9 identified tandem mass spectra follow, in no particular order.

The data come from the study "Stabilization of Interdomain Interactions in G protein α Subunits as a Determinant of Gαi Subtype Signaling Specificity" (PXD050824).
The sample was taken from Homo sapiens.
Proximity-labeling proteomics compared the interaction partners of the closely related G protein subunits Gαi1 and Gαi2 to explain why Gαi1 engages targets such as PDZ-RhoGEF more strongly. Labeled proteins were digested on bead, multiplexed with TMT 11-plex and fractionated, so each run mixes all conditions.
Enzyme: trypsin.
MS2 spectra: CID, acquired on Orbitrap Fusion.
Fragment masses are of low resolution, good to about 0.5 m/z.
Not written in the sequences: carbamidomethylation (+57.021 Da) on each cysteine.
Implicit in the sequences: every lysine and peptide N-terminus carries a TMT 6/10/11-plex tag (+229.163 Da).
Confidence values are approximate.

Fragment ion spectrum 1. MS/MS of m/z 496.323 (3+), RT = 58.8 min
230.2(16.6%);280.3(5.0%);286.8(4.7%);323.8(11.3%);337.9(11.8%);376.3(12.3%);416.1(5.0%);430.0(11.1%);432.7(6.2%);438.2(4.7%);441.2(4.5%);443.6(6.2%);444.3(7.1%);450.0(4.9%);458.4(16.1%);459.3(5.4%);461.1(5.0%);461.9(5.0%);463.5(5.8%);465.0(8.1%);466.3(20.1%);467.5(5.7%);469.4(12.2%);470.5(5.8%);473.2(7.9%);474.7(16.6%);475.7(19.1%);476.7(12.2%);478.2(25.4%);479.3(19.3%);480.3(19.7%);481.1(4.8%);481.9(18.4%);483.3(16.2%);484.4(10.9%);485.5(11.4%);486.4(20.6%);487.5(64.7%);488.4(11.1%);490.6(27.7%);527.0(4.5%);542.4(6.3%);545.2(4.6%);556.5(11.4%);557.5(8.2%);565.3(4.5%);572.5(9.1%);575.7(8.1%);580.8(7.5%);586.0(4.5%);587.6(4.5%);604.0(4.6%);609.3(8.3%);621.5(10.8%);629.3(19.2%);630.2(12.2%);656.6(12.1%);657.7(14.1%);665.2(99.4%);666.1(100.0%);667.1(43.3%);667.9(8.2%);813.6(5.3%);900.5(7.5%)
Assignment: KSPSGPVK
Est. probability: 0.99
Explained peaks: 286.8 -> y3^2, 337.9 -> b2^2, 376.3 -> y1, 430.0 -> b4^2, 458.4 -> b5^2 or y2-NH3, 490.6 -> parent-H2O^3, 556.5 -> b7^2, 572.5 -> y3, 587.6 -> b1, 629.3 -> y4, 813.6 -> y6, 900.5 -> y7

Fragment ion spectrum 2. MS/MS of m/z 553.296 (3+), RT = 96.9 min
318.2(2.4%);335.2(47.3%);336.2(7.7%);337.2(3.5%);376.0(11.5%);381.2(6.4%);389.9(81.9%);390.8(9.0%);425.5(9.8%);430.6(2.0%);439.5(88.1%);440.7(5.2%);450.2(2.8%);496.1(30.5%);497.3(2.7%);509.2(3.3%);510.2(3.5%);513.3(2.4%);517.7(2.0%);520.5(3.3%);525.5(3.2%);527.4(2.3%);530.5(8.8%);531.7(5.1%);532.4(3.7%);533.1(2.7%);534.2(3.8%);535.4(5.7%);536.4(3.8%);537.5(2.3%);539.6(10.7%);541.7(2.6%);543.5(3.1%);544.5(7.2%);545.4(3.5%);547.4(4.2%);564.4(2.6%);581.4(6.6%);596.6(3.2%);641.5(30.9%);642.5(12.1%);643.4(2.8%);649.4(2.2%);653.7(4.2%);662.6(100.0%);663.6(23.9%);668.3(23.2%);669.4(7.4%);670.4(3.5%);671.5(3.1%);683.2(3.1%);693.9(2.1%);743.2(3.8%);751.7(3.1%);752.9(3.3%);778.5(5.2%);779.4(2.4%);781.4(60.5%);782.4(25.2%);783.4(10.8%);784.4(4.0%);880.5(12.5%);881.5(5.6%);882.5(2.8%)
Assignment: VIAQHVLSMDCR
Est. probability: 0.99
Explained peaks: 335.2 -> y2, 389.9 -> b5^2, 439.5 -> b6^2, 450.2 -> y3, 496.1 -> b7^2, 513.3 -> b3, 530.5 -> b8-H2O^2, 539.6 -> b8^2, 641.5 -> b4, 642.5 -> b4 iso1, 662.6 -> b10^2, 668.3 -> y5, 669.4 -> y5 iso1, 778.5 -> b5, 779.4 -> b5 iso1, 781.4 -> y6, 782.4 -> y6 iso1, 880.5 -> y7, 881.5 -> y7 iso1

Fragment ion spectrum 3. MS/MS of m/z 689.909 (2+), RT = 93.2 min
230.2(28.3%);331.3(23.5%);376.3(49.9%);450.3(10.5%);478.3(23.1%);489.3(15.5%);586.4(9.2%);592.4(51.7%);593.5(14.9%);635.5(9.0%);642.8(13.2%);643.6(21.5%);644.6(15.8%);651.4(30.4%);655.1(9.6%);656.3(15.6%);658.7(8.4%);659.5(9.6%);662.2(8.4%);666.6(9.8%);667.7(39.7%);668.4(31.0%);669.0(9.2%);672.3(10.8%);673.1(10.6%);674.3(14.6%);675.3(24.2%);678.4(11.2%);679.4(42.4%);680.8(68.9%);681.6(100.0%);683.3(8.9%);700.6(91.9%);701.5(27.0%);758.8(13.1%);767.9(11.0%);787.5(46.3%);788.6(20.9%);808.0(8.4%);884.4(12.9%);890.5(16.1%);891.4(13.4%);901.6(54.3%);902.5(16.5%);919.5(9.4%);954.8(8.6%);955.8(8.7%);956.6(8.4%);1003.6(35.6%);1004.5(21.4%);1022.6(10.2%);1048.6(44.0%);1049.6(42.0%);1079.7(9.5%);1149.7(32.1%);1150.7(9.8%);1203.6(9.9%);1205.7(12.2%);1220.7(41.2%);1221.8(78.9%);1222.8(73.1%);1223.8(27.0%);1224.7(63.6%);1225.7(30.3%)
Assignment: TFNSPNLK
Est. probability: 0.99
Explained peaks: 331.3 -> b1, 376.3 -> y1, 450.3 -> a2, 478.3 -> b2, 489.3 -> y2, 586.4 -> y3-NH3, 592.4 -> b3, 593.5 -> b3 iso1, 679.4 -> b4, 680.8 -> parent-H2O^2, 700.6 -> y4, 701.5 -> y4 iso1, 787.5 -> y5, 788.6 -> y5 iso1, 890.5 -> b6, 901.6 -> y6, 902.5 -> y6 iso1, 1003.6 -> b7, 1004.5 -> b7 iso1, 1048.6 -> y7

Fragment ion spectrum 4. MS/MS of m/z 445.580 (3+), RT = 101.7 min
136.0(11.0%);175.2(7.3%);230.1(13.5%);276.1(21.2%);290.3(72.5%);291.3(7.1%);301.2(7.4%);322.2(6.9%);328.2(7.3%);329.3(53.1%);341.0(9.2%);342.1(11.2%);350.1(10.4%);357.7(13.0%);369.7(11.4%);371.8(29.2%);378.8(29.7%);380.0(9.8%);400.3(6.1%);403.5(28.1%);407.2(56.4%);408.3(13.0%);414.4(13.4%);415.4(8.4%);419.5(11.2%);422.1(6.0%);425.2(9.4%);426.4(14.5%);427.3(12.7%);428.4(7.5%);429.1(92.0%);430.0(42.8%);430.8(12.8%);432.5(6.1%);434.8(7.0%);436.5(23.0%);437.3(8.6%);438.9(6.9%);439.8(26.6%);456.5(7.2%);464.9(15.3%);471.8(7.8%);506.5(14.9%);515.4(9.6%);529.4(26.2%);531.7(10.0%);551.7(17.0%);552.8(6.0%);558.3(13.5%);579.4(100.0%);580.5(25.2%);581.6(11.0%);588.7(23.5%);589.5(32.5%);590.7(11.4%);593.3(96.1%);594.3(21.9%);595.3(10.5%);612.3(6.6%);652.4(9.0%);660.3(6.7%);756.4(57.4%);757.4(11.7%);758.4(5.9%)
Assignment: VLHYWTMR
Est. probability: 0.95
Explained peaks: 136.0 -> imm(Y), 175.2 -> y1, 290.3 -> b3^2, 301.2 -> a1, 329.3 -> b1, 371.8 -> b4^2, 378.8 -> y5^2, 407.2 -> y3, 408.3 -> y3 iso1, 414.4 -> a2, 439.8 -> parent-H2O^3, 464.9 -> b5^2, 506.5 -> b6-H2O^2, 515.4 -> b6^2, 579.4 -> b3, 580.5 -> b3 iso1, 593.3 -> y4, 594.3 -> y4 iso1, 756.4 -> y5, 757.4 -> y5 iso1

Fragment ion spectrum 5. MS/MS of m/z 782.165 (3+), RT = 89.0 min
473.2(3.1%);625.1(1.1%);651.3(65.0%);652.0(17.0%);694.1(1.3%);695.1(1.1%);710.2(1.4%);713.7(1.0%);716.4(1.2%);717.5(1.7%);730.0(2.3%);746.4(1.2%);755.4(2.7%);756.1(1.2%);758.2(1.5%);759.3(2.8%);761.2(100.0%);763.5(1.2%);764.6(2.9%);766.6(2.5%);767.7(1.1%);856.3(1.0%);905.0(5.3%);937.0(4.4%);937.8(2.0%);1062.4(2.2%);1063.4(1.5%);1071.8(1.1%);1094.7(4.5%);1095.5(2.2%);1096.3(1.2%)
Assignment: VKTPEM[+15.9949]IIQKPK
Est. probability: 0.90
Explained peaks: 473.2 -> y2, 651.3 -> b11-H2O^3, 937.0 -> b10^2

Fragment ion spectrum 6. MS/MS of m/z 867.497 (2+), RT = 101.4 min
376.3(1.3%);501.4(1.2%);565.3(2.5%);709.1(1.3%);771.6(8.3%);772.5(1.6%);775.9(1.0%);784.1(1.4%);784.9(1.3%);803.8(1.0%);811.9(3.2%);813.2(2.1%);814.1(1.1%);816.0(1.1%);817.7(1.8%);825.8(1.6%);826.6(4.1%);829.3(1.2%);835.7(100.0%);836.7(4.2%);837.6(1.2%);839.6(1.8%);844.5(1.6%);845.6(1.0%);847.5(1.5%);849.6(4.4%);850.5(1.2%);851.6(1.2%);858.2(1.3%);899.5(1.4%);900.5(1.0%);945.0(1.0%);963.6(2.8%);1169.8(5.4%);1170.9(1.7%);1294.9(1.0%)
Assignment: STM[+15.9949]PTSLPNLAK
Est. probability: 0.90
Explained peaks: 376.3 -> y1, 565.3 -> b3, 771.6 -> y5, 772.5 -> y5 iso1, 963.6 -> b7, 1169.8 -> y9, 1170.9 -> y9 iso1

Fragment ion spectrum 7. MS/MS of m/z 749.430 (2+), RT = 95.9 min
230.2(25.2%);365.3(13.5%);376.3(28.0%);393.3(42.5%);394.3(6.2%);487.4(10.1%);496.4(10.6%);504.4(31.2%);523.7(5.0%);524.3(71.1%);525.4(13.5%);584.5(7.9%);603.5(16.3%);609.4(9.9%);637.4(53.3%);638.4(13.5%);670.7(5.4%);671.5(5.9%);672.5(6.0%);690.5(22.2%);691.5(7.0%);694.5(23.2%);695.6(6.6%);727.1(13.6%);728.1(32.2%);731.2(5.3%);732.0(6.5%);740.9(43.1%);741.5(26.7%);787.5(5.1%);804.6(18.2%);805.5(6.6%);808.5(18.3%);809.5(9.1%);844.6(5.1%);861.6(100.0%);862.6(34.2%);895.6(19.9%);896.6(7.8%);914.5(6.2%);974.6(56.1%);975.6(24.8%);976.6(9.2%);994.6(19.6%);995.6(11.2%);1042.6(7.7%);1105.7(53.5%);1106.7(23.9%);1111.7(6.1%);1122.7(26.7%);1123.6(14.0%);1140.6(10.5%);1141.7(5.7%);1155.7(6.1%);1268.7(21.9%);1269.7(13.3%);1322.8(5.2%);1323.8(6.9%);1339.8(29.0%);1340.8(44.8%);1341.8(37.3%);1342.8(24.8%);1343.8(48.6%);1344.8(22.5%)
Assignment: YMIGNSVQK
Est. probability: 0.99
Explained peaks: 365.3 -> a1, 376.3 -> y1, 393.3 -> b1, 394.3 -> b1 iso1, 487.4 -> y2-NH3, 496.4 -> a2, 504.4 -> y2, 524.3 -> b2, 525.4 -> b2 iso1, 603.5 -> y3, 609.4 -> a3, 637.4 -> b3, 638.4 -> b3 iso1, 672.5 -> y4-H2O, 690.5 -> y4, 691.5 -> y4 iso1, 694.5 -> b4, 695.6 -> b4 iso1, 740.9 -> parent-H2O^2, 787.5 -> y5-NH3, 804.6 -> y5, 805.5 -> y5 iso1, 808.5 -> b5, 809.5 -> b5 iso1, 844.6 -> y6-NH3, 861.6 -> y6, 862.6 -> y6 iso1, 895.6 -> b6, 896.6 -> b6 iso1, 974.6 -> y7, 975.6 -> y7 iso1, 994.6 -> b7, 995.6 -> b7 iso1, 1105.7 -> y8, 1106.7 -> y8 iso1, 1122.7 -> b8, 1123.6 -> b8 iso1

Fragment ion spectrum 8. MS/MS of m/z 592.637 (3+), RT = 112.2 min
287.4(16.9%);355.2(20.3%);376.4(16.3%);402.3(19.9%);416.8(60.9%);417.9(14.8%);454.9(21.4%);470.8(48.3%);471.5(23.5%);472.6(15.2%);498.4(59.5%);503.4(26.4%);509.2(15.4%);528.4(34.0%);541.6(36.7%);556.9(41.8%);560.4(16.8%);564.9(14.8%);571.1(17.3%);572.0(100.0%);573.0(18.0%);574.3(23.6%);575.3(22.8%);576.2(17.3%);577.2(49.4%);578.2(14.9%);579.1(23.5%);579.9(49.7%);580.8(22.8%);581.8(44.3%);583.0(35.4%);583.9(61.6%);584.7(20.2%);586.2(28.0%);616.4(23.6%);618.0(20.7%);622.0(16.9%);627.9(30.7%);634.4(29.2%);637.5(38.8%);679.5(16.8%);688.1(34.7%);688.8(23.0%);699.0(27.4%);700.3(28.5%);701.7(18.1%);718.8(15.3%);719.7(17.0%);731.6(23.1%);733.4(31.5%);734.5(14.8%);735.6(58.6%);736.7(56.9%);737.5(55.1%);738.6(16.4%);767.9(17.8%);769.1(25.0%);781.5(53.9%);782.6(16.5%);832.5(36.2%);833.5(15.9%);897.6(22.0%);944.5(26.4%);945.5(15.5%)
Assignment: SGGSSQVYFMTLNR
Est. probability: 0.90
Explained peaks: 402.3 -> y3, 416.8 -> b7^2, 498.4 -> b8^2, 503.4 -> y4, 572.0 -> b9^2, 616.4 -> y5-H2O, 634.4 -> y5, 637.5 -> b10^2, 688.1 -> b11^2, 733.4 -> b6, 734.5 -> b6 iso1, 735.6 -> b12-H2O^2, 781.5 -> y6, 782.6 -> y6 iso1, 832.5 -> b7, 833.5 -> b7 iso1, 944.5 -> y7, 945.5 -> y7 iso1

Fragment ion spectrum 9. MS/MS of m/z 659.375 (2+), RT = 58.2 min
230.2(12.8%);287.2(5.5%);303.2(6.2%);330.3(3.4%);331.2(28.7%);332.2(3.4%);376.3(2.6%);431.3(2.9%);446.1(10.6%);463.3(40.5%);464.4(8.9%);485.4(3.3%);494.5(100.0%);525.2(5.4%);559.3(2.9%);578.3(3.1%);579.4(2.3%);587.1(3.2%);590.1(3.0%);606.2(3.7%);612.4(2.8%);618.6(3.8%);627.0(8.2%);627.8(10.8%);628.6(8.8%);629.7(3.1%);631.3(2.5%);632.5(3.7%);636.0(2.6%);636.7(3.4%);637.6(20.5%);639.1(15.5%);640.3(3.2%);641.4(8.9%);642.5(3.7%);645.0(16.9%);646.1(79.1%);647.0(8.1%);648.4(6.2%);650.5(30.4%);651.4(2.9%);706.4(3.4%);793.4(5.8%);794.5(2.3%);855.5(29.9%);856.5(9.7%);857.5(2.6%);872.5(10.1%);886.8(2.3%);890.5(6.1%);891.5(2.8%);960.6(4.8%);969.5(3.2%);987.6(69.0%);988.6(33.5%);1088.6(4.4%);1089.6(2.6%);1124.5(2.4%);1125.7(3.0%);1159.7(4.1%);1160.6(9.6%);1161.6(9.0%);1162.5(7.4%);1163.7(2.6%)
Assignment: TPPSGADSK
Est. probability: 0.99
Explained peaks: 303.2 -> a1, 331.2 -> b1, 376.3 -> y1, 446.1 -> y7^2, 463.3 -> y2, 464.4 -> y2 iso1, 494.5 -> y8^2, 525.2 -> b3, 578.3 -> y3, 612.4 -> b4, 631.3 -> y4-H2O, 641.4 -> a5, 650.5 -> parent-H2O^2, 706.4 -> y5, 793.4 -> y6, 794.5 -> y6 iso1, 855.5 -> b7, 856.5 -> b7 iso1, 872.5 -> y7-H2O, 890.5 -> y7, 891.5 -> y7 iso1, 969.5 -> y8-H2O, 987.6 -> y8, 988.6 -> y8 iso1